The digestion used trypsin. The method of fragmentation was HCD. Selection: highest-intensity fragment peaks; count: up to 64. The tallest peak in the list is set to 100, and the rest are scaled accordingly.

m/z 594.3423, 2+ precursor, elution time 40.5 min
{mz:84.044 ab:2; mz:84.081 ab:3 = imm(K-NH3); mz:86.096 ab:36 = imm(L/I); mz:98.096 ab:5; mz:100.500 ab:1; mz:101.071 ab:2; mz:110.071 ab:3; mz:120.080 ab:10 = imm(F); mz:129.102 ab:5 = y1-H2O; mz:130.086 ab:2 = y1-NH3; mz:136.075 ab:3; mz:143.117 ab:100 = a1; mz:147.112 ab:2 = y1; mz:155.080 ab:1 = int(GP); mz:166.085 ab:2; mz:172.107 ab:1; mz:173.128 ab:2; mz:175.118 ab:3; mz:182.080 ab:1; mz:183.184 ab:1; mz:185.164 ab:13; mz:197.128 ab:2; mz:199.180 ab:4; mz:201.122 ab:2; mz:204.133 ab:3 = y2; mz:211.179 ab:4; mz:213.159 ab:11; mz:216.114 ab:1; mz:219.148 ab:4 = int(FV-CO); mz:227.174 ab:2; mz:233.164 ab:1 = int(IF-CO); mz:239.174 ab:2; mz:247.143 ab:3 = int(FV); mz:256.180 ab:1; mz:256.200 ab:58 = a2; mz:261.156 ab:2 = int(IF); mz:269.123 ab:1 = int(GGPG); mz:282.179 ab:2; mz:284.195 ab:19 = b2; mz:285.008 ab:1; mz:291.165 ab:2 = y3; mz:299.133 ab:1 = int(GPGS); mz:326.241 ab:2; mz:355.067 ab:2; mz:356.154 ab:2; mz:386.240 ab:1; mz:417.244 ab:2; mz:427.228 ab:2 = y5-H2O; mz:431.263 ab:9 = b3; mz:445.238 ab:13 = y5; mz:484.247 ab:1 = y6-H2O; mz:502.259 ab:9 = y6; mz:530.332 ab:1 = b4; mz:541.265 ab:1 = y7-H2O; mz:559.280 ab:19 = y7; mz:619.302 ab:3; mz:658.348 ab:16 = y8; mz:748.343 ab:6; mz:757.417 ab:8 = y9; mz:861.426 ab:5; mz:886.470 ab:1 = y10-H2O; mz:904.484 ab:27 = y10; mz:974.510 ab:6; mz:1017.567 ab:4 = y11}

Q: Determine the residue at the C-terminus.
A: Residue: lysine (K).

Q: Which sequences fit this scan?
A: [+57.0215]-IIFVVGGPGSGK
How sure: 85%

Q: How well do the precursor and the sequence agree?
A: Computed m/z 594.3428, giving -0.8 ppm error.

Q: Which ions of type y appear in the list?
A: y1, y2, y3, y5, y6, y7, y8, y9, y10 and y11.

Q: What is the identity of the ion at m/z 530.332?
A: The peak at m/z 530.332 comes from b4, that is, the first 4 residues (IIFV), charge 1+.

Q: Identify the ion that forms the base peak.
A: m/z 143.117 corresponds to a1, i.e. the first residue (I), charge 1+, minus CO.